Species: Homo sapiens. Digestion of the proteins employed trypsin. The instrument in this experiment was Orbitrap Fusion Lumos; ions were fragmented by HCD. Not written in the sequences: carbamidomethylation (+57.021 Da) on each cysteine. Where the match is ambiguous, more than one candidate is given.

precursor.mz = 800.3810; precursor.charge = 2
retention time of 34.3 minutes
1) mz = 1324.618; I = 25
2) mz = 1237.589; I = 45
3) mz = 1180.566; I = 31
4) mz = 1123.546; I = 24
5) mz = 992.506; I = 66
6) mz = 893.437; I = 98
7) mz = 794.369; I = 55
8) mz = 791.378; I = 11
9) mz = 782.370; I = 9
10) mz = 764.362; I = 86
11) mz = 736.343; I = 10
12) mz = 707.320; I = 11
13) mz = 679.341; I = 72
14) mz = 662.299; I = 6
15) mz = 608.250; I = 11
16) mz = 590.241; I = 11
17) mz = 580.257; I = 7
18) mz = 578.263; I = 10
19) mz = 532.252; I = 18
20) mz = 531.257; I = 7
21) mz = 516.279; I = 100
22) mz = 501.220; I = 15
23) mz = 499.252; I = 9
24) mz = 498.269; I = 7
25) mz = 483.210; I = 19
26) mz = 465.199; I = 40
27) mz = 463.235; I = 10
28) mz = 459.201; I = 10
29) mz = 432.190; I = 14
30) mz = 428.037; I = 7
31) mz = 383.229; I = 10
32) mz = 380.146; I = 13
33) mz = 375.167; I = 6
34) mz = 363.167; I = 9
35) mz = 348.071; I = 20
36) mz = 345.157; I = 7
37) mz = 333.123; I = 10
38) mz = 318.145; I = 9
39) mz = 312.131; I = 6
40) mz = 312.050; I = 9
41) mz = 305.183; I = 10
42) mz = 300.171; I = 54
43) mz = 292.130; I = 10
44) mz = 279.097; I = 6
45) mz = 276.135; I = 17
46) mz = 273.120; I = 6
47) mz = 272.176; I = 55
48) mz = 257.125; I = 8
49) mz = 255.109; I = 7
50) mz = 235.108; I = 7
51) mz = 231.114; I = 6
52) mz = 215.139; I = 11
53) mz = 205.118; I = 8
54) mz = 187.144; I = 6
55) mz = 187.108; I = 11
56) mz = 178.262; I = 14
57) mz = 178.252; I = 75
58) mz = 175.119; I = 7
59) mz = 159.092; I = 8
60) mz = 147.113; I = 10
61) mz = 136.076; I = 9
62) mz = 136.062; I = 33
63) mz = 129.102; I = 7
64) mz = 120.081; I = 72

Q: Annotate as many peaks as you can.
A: [(147.113, "y1"), (305.183, "y3"), (516.279, "y5"), (679.341, "y6"), (794.369, "y7"), (893.437, "y8"), (992.506, "y9"), (1123.546, "y10"), (1180.566, "y11"), (1237.589, "y12"), (1324.618, "y13"), (736.343, "y14(2+)"), (276.135, "b3"), (363.167, "b4"), (608.250, "b7"), (707.320, "b8"), (129.102, "y1-H2O"), (498.269, "y5-H2O"), (499.252, "y5-NH3"), (345.157, "b4-H2O"), (459.201, "b6-H2O"), (590.241, "b7-H2O"), (580.257, "a7"), (791.378, "parent-H2O(2+)"), (235.108, "int(FS)"), (255.109, "int(NSA-H2O)"), (273.120, "int(NSA)"), (279.097, "int(DY)"), (292.130, "int(GFS)"), (333.123, "int(SGGM)"), (375.167, "int(YPN)"), (120.081, "imm F"), (136.076, "imm Y")]

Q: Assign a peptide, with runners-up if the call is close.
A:
1. AGFSGGMVVDYPNSAK (prob. 0.99)